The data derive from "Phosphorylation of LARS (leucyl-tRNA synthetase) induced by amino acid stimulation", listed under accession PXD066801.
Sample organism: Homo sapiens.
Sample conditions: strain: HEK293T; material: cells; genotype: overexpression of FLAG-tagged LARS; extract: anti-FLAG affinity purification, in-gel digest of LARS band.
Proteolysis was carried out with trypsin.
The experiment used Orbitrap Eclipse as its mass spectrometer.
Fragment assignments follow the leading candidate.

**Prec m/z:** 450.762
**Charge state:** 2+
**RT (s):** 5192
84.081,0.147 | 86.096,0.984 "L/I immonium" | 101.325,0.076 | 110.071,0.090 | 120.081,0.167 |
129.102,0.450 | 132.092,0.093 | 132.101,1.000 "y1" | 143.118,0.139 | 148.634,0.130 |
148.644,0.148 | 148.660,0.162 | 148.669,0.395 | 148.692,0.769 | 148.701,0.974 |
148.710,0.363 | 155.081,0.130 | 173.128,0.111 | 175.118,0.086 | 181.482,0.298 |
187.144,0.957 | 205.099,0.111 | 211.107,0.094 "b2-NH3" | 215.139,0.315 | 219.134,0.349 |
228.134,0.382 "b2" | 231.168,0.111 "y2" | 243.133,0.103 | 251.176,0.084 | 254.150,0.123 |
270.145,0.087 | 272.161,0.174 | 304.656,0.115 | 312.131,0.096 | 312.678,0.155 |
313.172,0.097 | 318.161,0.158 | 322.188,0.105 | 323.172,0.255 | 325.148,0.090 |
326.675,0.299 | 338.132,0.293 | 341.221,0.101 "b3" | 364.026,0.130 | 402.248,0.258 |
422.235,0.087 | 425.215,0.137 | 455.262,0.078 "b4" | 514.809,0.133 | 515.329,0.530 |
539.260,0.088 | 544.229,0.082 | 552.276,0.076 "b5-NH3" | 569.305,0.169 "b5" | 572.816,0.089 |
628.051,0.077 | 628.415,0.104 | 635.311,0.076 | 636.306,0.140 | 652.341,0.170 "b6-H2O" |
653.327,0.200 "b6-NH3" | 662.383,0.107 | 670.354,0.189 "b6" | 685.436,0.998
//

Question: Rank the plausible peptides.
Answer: LNLNNTVL - 99%

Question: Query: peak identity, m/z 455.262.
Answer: The ion observed at m/z 455.262 is b4. It represents the first 4 residues (LNLN), charge 1+.

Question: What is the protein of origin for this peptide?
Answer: Bifunctional glutamate/proline--tRNA ligase (EPRS1, P07814), residues 426 to 433.